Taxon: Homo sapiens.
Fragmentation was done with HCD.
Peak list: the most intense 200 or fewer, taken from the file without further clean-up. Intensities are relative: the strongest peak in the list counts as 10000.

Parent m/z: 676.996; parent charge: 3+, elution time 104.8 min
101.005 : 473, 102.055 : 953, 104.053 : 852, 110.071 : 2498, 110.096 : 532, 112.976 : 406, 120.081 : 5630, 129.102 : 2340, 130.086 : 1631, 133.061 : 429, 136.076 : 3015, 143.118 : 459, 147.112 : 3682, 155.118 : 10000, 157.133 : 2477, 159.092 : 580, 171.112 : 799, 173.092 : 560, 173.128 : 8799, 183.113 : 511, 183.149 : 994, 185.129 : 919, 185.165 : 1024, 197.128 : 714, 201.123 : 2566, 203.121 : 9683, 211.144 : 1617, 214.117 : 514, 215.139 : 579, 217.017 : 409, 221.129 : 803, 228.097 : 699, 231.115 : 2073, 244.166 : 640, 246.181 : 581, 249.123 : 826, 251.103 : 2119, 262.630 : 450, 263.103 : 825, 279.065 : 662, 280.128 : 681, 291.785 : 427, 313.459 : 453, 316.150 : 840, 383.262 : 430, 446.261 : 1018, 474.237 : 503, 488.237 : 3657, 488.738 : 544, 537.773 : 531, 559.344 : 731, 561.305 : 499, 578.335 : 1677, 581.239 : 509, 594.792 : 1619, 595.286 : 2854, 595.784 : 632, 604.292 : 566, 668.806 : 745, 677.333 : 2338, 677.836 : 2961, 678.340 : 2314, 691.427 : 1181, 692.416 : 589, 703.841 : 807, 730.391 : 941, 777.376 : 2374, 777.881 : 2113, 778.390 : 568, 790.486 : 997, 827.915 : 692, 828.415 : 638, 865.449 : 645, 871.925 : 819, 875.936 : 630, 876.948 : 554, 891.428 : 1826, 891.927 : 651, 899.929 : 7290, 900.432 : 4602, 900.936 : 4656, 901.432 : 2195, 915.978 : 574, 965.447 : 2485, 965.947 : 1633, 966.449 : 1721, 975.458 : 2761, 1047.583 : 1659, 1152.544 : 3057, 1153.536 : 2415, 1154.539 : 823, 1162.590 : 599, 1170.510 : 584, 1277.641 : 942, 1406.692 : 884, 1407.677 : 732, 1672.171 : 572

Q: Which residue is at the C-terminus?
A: K = lysine.

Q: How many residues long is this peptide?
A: It has 17 residues.

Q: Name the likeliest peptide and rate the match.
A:
* VMGSTFEDDQEVIRFQK - very strong

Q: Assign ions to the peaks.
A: 102.055: imm. E, 104.053: imm. M, 120.081: imm. F, 129.102: y1-18, 130.086: y1-17, 147.112: y1, 203.121: a2, 231.115: b2, 561.305: y4-17, 578.335: y4, 691.427: y5, 703.841: y11^2+, 777.376: y12^2+, 777.881: y12^2+ 13C, 790.486: y6, 827.915: y13^2+, 828.415: y13^2+ 13C, 891.428: y15-17^2+, 891.927: y15-17^2+ 13C, 899.929: y15^2+, 900.432: y15^2+ 13C, 900.936: y15^2+ 13C2, 901.432: y15^2+ 13C3, 965.447: y16^2+, 965.947: y16^2+ 13C, 966.449: y16^2+ 13C2, 1047.583: y8, 1277.641: y10, 1406.692: y11